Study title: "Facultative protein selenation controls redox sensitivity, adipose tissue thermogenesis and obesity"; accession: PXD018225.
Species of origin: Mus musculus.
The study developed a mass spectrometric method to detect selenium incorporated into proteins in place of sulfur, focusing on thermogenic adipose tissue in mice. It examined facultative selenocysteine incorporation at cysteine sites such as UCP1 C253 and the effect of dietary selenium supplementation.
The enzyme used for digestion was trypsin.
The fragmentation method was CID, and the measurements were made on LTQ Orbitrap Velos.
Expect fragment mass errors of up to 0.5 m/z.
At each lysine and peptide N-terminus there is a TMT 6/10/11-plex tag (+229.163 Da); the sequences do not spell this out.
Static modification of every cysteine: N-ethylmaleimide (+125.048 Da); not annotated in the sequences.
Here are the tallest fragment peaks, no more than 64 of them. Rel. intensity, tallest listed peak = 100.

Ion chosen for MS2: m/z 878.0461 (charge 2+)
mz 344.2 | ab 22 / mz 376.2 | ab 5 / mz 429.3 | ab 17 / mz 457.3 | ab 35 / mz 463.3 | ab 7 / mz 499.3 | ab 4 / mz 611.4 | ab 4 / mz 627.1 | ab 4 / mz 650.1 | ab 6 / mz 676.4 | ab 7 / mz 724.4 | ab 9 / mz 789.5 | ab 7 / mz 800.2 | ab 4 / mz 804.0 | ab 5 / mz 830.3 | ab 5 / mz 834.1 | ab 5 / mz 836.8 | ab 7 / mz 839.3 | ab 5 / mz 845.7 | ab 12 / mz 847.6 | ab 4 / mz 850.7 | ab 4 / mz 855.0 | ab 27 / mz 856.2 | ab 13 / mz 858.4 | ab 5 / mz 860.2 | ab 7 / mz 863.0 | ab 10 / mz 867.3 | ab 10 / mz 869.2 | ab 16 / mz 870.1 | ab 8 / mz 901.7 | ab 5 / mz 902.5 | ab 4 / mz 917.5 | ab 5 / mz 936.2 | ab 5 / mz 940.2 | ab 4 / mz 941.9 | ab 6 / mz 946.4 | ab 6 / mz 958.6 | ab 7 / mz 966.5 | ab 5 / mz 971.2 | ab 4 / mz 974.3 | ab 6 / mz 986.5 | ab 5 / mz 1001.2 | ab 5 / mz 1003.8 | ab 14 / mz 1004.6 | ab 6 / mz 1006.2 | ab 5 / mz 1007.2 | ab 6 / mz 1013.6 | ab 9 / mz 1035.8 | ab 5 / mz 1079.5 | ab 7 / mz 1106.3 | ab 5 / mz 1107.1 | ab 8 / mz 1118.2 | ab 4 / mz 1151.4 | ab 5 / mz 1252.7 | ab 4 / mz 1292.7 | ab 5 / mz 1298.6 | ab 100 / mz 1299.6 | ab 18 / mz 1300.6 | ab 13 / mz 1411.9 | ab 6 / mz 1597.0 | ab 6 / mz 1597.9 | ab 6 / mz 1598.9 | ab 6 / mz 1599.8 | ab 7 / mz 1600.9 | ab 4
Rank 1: NIPGIT[Formyl]LLNVSK
Conf.: 85%
Modifications: formylation on T6 | Formula: C74[13C]8H141N17[15N]2O22 | Error: +3.9 ppm | Matched intensity: 47% | Cleavages seen: 8 of 11 | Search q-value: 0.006 | Protein's organism: Mus musculus | Stretches of unproven order: P3-G4, T6-L7, N9-V10
Assignments: 344.2 is b1, 376.2 is y1, 429.3 is a2, 457.3 is b2, 463.3 is y2, 611.4 is b4, 676.4 is y4, 724.4 is b5, 789.5 is y5, 869.2 is prec-H2O++, 966.5 is b7, 1013.6 is y7-H2O, 1079.5 is b8, 1292.7 is b10, 1298.6 is y10, 1299.6 is y10 iso1, 1411.9 is y11